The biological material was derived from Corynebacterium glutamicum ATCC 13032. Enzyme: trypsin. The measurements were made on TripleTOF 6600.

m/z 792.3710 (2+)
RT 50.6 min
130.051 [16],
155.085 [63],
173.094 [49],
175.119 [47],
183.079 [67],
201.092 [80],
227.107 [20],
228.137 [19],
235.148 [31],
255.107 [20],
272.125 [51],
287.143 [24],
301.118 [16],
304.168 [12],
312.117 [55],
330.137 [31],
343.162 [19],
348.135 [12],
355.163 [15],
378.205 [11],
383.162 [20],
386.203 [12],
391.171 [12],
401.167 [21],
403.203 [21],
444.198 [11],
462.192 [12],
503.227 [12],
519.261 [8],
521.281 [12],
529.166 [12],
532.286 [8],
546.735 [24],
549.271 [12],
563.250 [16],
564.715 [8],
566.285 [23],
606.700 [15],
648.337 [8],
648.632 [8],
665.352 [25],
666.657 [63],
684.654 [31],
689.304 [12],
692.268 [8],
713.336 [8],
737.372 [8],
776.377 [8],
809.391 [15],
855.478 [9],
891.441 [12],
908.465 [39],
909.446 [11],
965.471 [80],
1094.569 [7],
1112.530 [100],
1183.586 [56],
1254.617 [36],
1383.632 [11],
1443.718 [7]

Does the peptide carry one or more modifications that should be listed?
Modifications to report: none.

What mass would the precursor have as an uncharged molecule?
It comes to 1582.727 Da, via (m/z − 1.00728) × 2.

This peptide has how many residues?
15 residues in total.

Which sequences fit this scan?
EAEAAFGDGAVYVER (confidence 0.99)

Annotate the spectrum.
175.119 is y(1); 566.285 is y(4); 665.352 is y(5); 908.465 is y(8); 965.471 is y(9); 1112.530 is y(10); 1183.586 is y(11); 1254.617 is y(12); 1383.632 is y(13); 401.167 is b(4); 386.203 is y(3)-17; 549.271 is y(4)-17; 648.337 is y(5)-17; 183.079 is b(2)-18; 312.117 is b(3)-18; 383.162 is b(4)-18; 173.094 is a(2); 272.125 is int(AEA); 343.162 is int(AEAA)

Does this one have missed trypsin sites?
Zero.

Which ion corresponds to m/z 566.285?
That peak, m/z 566.285, is y(4): the last 4 residues (YVER), charge 1+.